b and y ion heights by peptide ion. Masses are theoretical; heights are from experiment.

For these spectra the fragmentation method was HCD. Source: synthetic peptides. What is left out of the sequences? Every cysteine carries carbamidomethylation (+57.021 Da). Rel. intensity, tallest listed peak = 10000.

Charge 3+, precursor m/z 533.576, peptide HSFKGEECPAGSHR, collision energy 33
175.119: 1200 y1; 225.098: 1400 b2;
312.664: 3201 y6²⁺; 343.666: 400 b6²⁺;
372.167: 300 b3; 392.680: 800 y7²⁺;
408.188: 800 b7²⁺; 456.231: 3000 y4;
488.203: 1300 b8²⁺; 527.268: 2400 y5;
614.280: 800 y11²⁺; 624.321: 10000 y6;
686.326: 400 b6; 687.815: 800 y12²⁺;
731.331: 1500 y13²⁺; 784.352: 1200 y7;
815.368: 500 b7; 975.399: 800 b8;
1099.458: 600 y10

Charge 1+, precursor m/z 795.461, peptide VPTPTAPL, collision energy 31
197.128: 2100 b2; 229.155: 9600 y2;
298.176: 3601 b3; 300.192: 3999 y3;
395.229: 400 b4; 401.239: 300 y4;
496.277: 1700 b5; 498.292: 10000 y5;
567.314: 8398 b6; 599.340: 800 y6;
696.393: 1000 y7

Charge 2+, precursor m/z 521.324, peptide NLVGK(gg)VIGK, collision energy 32
147.113: 800 y1; 204.134: 1700 y2;
228.134: 4600 b2; 317.218: 1300 y3;
327.203: 2200 b3; 407.761: 800 y7²⁺;
416.287: 1000 y4; 464.303: 200 y8²⁺;
626.362: 100 b5; 658.425: 900 y5;
715.446: 9399 y6; 725.430: 600 b6;
814.515: 10000 y7; 838.515: 200 b7;
927.599: 200 y8

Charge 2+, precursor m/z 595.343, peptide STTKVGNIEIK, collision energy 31
147.113: 10000 y1; 189.087: 2200 b2;
260.197: 7598 y2; 389.239: 1300 y3;
418.230: 1600 b4; 450.779: 2700 y8²⁺;
465.748: 2000 b9²⁺; 501.303: 4800 y9²⁺;
517.298: 2900 b5; 551.827: 1400 y10²⁺;
616.366: 600 y5; 673.388: 9102 y6;
688.362: 900 b7; 772.456: 9502 y7;
801.446: 2000 b8; 900.551: 3101 y8;
930.489: 4199 b9; 1001.599: 2600 y9;
1043.573: 1500 b10

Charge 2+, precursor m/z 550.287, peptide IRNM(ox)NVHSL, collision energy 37
110.071: 10000 immonium H; 132.102: 400 y1;
219.134: 700 y2; 270.192: 600 b2;
323.160: 500 b5²⁺; 356.193: 1000 y3;
441.224: 700 b7²⁺; 484.740: 600 b8²⁺;
645.314: 3201 b5; 744.382: 3601 b6;
881.441: 400 b7

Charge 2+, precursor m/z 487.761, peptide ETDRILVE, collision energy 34
148.060: 9600 y1; 231.098: 100 b2;
247.129: 4099 y2; 308.158: 200 b5²⁺;
364.701: 100 b6²⁺; 502.226: 3000 b4;
615.310: 4500 b5; 629.398: 400 y5;
728.394: 10000 b6; 744.425: 1801 y6;
827.462: 3101 b7; 845.473: 1100 y7

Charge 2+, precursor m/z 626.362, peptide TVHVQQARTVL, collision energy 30
132.102: 225 y1; 201.123: 787 b2;
338.182: 3596 b3; 437.251: 1124 b4;
460.757: 899 b8²⁺; 488.319: 225 y4;
511.281: 1124 b9²⁺; 526.304: 10000 y9²⁺;
559.356: 562 y5; 560.815: 1124 b10²⁺;
565.309: 225 b5; 575.838: 450 y10²⁺;
687.415: 1011 y6; 815.473: 3708 y7;
914.542: 2922 y8; 1051.601: 1236 y9

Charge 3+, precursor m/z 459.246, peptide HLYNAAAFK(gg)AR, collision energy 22
175.119: 400 y1; 244.651: 400 y3²⁺;
246.156: 1899 y2; 251.150: 500 b2;
264.632: 400 b4²⁺; 300.150: 2300 b5²⁺;
318.185: 3101 y4²⁺; 335.669: 2400 b6²⁺;
353.703: 2600 y5²⁺; 371.188: 700 b7²⁺;
389.222: 700 y6²⁺; 414.214: 300 b3;
424.741: 200 y7²⁺; 488.294: 3999 y3;
528.257: 3301 b4; 565.791: 200 b9²⁺;
599.294: 9399 b5; 601.309: 200 b10²⁺;
635.362: 7402 y4; 670.331: 5098 b6;
706.399: 10000 y5; 741.368: 3301 b7;
777.437: 1500 y6; 888.436: 500 b8

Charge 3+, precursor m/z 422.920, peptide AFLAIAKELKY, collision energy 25
182.081: 1100 y1; 219.113: 2300 b2;
310.176: 600 y2; 332.197: 800 b3;
340.703: 100 y5²⁺; 376.221: 300 y6²⁺;
403.234: 200 b4; 422.750: 100 b8²⁺;
423.260: 800 y3; 432.763: 2000 y7²⁺;
468.282: 3999 y8²⁺; 516.318: 500 b5;
524.824: 10000 y9²⁺; 552.303: 400 y4;
598.358: 3000 y10²⁺; 680.398: 900 y5;
751.435: 2400 y6; 864.519: 1700 y7;
935.556: 1400 y8